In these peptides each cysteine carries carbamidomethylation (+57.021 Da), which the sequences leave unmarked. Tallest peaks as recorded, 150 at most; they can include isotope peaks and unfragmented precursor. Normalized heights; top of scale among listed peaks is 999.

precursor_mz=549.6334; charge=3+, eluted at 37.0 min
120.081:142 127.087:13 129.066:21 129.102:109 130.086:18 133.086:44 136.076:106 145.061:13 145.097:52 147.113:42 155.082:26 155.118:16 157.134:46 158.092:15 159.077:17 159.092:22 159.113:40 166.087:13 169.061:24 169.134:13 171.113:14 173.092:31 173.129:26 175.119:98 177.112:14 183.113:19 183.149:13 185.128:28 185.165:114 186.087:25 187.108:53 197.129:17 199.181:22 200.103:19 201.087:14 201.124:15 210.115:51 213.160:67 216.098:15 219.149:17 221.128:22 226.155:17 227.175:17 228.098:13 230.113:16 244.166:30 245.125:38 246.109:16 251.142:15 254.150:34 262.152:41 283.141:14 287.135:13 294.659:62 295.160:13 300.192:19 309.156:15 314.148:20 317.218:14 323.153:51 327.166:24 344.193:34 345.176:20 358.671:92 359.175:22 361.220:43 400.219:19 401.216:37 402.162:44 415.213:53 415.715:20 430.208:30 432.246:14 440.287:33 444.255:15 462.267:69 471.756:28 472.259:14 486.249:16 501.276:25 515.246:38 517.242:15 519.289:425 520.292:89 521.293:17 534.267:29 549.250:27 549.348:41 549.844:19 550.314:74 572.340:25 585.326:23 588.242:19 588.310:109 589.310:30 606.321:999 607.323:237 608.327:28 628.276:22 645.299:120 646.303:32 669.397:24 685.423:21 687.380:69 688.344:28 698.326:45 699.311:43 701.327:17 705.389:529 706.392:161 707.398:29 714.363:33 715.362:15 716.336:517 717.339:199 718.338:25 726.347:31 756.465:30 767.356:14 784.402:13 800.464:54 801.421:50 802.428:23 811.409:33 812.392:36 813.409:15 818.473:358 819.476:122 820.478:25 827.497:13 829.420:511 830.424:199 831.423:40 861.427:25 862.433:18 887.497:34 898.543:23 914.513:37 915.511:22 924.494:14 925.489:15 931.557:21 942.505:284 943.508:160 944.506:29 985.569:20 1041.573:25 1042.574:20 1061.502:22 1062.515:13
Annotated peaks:
int. SG 145.061
int. AI-CO 157.134
b2²⁺ 158.092
int. GT 159.077
imm(W) 159.092
int. VS-CO 159.113
int. TV-CO 173.129
y1 175.119
int. TV-H2O 183.113
int. AI 185.128
int. LV-CO 185.165
int. VS 187.108
int. IL-CO 199.181
int. QA 200.103
int. TV 201.124
int. LV 213.160
int. SQ 216.098
int. IL 227.175
int. SGT-H2O 228.098
y2-NH3 245.125
int. SGT 246.109
y5-H2O²⁺ 251.142
y2 262.152
int. SQA 287.135
y6-H2O²⁺ 294.659
y6-H2O²⁺ iso1 295.160
int. LVS 300.192
b5-H2O²⁺ 314.148
b5²⁺ 323.153
y3-NH3 344.193
int. VSGT 345.176
b6²⁺ 358.671
b6²⁺ iso1 359.175
y3 361.220
int. SQAI 400.219
int. DSQA 402.162
b7²⁺ 415.213
b7²⁺ iso1 415.715
b3 430.208
y4-H2O 444.255
y4 462.267
b8²⁺ 471.756
b8²⁺ iso1 472.259
y5-H2O 501.276
b4 517.242
y5 519.289
y5 iso1 520.292
y5 iso2 521.293
y6-H2O 588.310
y6-H2O iso1 589.310
y6 606.321
y6 iso1 607.323
y6 iso2 608.327
b5-NH3 628.276
b5 645.299
b5 iso1 646.303
y7-H2O 687.380
a6 688.344
b6-H2O 698.326
b6-NH3 699.311
y7 705.389
y7 iso1 706.392
y7 iso2 707.398
b6 716.336
b6 iso1 717.339
b6 iso2 718.338
y8-H2O 800.464
a7 801.421
a7 iso1 802.428
b7-H2O 811.409
b7-NH3 812.392
y8 818.473
y8 iso1 819.476
y8 iso2 820.478
b7 829.420
b7 iso1 830.424
b7 iso2 831.423
a8 914.513
a8 iso1 915.511
b8-H2O 924.494
b8-H2O iso1 925.489
y9 931.557
b8 942.505
b8 iso1 943.508
b8 iso2 944.506
y10-NH3 985.569
b9 1041.573
b9 iso1 1042.574
Match: KWDSQAILVSGTVSR (secure, 99%)
Modified residues: none; Precursor error: -0.2 ppm; Matched intensity: 81%; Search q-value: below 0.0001; Stretches of unproven order: K1-W2

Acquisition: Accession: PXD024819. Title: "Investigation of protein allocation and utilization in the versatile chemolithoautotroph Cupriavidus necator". Biological source: Cupriavidus necator H16. Sample details: strain: H16 (DSM 428); genome: GCA_000009285.2; material: whole cells; setting: chemostat steady state; medium: minimal medium, ammonium limitation (fructose carbon source); dilution rate: 0.25 per hour. Protease: trypsin. Mass spectrometer: Q Exactive HF. Fragmentation method: HCD.